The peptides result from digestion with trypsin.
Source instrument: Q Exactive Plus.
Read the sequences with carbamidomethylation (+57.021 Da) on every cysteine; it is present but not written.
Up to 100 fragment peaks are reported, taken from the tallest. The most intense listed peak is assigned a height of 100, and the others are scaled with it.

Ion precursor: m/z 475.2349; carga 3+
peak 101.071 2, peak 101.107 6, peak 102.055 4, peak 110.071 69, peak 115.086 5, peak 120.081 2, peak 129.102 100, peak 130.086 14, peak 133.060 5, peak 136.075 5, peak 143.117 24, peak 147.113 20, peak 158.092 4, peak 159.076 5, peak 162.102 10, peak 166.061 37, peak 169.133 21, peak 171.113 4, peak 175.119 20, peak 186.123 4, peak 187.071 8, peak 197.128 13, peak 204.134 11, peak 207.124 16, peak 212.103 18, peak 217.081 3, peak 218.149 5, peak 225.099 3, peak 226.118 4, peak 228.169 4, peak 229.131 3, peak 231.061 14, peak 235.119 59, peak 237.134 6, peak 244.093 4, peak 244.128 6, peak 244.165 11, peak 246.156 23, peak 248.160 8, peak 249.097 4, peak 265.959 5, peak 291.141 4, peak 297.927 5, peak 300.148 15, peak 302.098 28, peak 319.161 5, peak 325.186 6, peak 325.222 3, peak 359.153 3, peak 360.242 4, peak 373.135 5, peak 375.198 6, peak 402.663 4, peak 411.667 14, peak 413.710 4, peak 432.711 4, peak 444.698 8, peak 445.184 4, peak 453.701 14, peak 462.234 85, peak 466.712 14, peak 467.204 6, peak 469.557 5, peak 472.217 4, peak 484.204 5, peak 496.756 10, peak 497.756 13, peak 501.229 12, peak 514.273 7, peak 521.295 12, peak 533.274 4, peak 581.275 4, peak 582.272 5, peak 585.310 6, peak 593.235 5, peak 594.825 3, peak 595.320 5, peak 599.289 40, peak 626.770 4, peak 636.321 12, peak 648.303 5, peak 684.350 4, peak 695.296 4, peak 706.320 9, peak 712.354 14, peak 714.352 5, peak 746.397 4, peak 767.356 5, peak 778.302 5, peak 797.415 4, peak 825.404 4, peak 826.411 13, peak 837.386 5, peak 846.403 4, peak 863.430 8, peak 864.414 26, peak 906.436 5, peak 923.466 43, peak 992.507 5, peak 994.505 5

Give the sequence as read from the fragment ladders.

Given a precursor m/z of 475.2349 and a charge of 3+, the neutral mass equals 1422.683 Da.

y ions, from the C-terminus, starting at water plus a proton (19.018):
y1 175.119: +156.101 = R
y2 246.156: +71.037 = A
y3 375.198: +129.042 = E
y4 462.234: +87.036 = S
y5 599.289: +137.055 = H
y7 826.411: +227.122 = a gap consistent with A + R, or L/I + N, or Q + V
y8 923.466: +97.055 = P
y9 994.505: +71.039 = A
The last y ion falls 429.19 short of MH+, which corresponds to a gap (residues unknown)

We read the b series from the N-terminus, starting from a proton (1.007):
b2 244.128: +243.121 = a gap consistent with D + K, or G + W, or R + S
b3 359.153: +115.025 = D
b5 501.229: +142.076 = perhaps A + A
b ion 825.404: +324.175 = a gap (residues unknown)

b 359.153 plus y 994.505 differs from the neutral mass plus two protons by 71.04 = A

Partial sequence: [243.121]DAAP[227.122]HSEAR.

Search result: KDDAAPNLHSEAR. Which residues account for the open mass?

243.121: KD, 243.122 by calculation
227.122: NL, 227.127 by calculation
Calculated mass 1422.685 Da; observed 1422.683 Da.

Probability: 99%
Assigned peaks: 101.107 = a1 | 102.055 = immonium E | 110.071 = immonium H | 158.092 = y1-NH3 | 175.119 = y1 | 226.118 = b2-H2O | 229.131 = y2-NH3 | 244.128 = b2 | 246.156 = y2 | 291.141 = y5-H2O 2+ | 300.148 = y5 2+ | 302.098 = int(DDA) | 325.186 = int(PNL) | 359.153 = b3 | 373.135 = int(DDAA) | 375.198 = y3 | 413.710 = y7 2+ | 462.234 = y4 | 469.557 = precursor-NH3 3+ | 484.204 = b5-NH3 | 497.756 = y9 2+ | 501.229 = b5 | 533.274 = y10 2+ | 581.275 = y5-H2O | 599.289 = y5 | 648.303 = y12 2+ | 695.296 = b7-NH3 | 797.415 = a8 | 825.404 = b8 | 826.411 = y7 | 906.436 = y8-NH3 | 923.466 = y8 | 994.505 = y9